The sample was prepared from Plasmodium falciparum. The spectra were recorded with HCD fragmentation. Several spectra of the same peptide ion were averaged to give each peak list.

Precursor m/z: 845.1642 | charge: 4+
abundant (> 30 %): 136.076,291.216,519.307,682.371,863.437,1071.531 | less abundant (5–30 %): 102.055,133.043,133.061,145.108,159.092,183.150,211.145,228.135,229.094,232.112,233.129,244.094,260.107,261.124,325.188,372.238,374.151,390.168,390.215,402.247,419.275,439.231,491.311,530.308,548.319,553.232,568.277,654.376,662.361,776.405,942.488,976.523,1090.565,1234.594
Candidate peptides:
1) (+144.10)-LNFYPYEYIC(+57.02)VNPLNNENISNNEQK(+144.10) (secure, 99%)
PTMs: an iTRAQ 4-plex tag on the N-terminus, carbamidomethylation on C10 and an iTRAQ 4-plex tag on K25 | Chemical formula: C145[13C]6H225N37[15N]2O47S | Theoretical neutral mass: 3376.6278 Da | Share of listed intensity explained: 97% | Bonds covered: 14 of 24 | Order not fixed by the main ion series: L1-N2, P5-Y6, I9-E17
Annotated peaks:
imm(E) 102.06
imm(C(cam)) 133.04
imm(Y) 136.08
tag ion 145.11
int(PL-CO) 183.15
int(PL) 211.15
int(LN) 228.14
int(NN) 229.09
int(C(+57.02)V-CO) 232.11
int(YP-CO) 233.13
int(NE) 244.09
int(C(+57.02)V) 260.11
int(YP) 261.12
y1 291.22
int(NPL) 325.19
b2 372.24
int(C(+57.02)VN) 374.15
int(PYE) 390.17
y2-NH3 402.25
y2 419.28
int(NPLN) 439.23
a3 491.31
b3 519.31
y3-H2O 530.31
y3 548.32
int(YPYE) 553.23
int(PLNNE) 568.28
a4 654.38
y4 662.36
b4 682.37
y5 776.41
y6 863.44
b6 942.49
y7 976.52
b7 1071.53
y8 1090.57
b8 1234.59